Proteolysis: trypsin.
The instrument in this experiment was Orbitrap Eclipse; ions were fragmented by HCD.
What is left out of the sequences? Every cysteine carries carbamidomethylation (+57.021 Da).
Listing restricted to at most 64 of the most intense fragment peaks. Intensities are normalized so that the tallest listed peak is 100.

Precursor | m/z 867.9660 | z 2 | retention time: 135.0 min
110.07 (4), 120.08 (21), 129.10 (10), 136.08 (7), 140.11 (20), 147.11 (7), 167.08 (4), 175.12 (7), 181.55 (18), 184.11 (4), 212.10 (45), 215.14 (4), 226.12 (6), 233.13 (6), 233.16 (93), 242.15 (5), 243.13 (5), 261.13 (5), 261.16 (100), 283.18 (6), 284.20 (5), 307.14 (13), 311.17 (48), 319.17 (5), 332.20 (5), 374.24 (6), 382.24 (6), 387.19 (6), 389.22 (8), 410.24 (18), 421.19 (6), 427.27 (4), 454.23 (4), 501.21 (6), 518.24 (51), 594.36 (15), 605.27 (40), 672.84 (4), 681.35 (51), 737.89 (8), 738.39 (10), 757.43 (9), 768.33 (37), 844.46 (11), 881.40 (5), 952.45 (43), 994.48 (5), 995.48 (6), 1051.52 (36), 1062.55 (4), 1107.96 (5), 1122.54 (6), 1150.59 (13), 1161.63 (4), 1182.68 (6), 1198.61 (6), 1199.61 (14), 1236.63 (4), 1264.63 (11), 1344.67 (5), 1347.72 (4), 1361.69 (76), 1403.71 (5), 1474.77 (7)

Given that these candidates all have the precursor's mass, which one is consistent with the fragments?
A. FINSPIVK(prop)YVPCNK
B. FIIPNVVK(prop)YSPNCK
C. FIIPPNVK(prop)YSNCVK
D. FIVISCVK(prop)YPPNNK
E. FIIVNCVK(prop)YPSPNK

B.

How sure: fairly high
Assigned peaks:
| m/z | ion |
|---|---|
| 120.08 | Imm-F |
| 129.10 | y1-H2O |
| 136.08 | Imm-Y |
| 147.11 | y1 |
| 184.11 | int. PN-CO |
| 212.10 | int. PN |
| 233.16 | a2 |
| 261.16 | b2 |
| 284.20 | int. VK(prop) |
| 307.14 | y2 |
| 311.17 | int. PNV |
| 374.24 | b3 |
| 410.24 | int. PNVV |
| 421.19 | y3 |
| 501.21 | y4-NH3 |
| 518.24 | y4 |
| 594.36 | int. PNVVK(prop) |
| 605.27 | y5 |
| 672.84 | y11-NH3^2 |
| 681.35 | y11^2 |
| 737.89 | y12^2 |
| 738.39 | y12^2 13C |
| 757.43 | int. PNVVK(prop)Y |
| 768.33 | y6 |
| 952.45 | y7 |
| 1051.52 | y8 |
| 1150.59 | y9 |
| 1264.63 | y10 |
| 1344.67 | y11-NH3 |
| 1361.69 | y11 |
| 1474.77 | y12 |